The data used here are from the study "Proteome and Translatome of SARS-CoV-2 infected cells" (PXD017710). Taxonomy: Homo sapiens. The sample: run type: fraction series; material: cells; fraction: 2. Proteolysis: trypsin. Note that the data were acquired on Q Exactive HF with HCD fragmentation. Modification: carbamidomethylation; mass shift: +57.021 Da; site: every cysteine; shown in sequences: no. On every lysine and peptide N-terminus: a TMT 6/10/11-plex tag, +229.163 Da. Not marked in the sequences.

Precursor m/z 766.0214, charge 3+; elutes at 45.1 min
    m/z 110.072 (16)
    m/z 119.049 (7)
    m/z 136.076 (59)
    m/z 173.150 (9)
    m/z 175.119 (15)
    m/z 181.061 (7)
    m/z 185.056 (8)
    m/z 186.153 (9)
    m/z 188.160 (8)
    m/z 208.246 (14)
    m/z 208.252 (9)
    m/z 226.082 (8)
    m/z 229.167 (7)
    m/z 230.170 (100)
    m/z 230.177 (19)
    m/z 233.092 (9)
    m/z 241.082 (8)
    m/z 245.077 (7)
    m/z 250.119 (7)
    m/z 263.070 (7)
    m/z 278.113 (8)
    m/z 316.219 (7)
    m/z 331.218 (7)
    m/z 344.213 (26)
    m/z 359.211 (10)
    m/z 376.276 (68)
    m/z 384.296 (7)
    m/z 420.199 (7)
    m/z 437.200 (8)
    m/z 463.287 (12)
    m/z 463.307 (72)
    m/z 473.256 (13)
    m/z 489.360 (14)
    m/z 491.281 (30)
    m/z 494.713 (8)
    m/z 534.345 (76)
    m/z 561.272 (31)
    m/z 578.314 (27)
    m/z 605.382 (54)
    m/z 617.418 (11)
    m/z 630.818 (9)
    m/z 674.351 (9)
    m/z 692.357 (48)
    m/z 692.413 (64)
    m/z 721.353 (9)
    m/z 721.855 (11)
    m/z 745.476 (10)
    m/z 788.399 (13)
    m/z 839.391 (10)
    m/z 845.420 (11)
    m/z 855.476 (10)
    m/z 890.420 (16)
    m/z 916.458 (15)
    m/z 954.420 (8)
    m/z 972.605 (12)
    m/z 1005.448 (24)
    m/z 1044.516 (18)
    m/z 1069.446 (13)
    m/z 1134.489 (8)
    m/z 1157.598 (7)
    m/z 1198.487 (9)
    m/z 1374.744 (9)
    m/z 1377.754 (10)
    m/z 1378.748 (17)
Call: NFSNM(+15.99)DDEENYSAASK
Estimated confidence: 99%
PTMs: oxidation on M5 | Precursor error: +2.5 ppm | Intensity explained: 65% | Cleavages seen: 14 of 15 | Protein match: Centromere/kinetochore protein zw10 homolog (ZW10, O43264) | Position in protein: 609-624 | Organism: Homo sapiens | Measured neutral mass: 2295.042 Da | Order not shown by the fragments: E9-N10
Peaks accounted for:
136.076 immonium Y
230.170 tag ion
245.077 int. DE
250.119 int. NY-28
263.070 int. M(+15.99)D
278.113 int. NY
316.219 a1
344.213 b1
376.276 y1
463.287 a2
463.307 y2
491.281 b2
534.345 y3
578.314 b3
605.382 y4
674.351 b4-18
692.357 b4
692.413 y5
839.391 b5
855.476 y6
890.420 b6-64
954.420 b6
1005.448 b7-64
1069.446 b7
1134.489 b8-64
1198.487 b8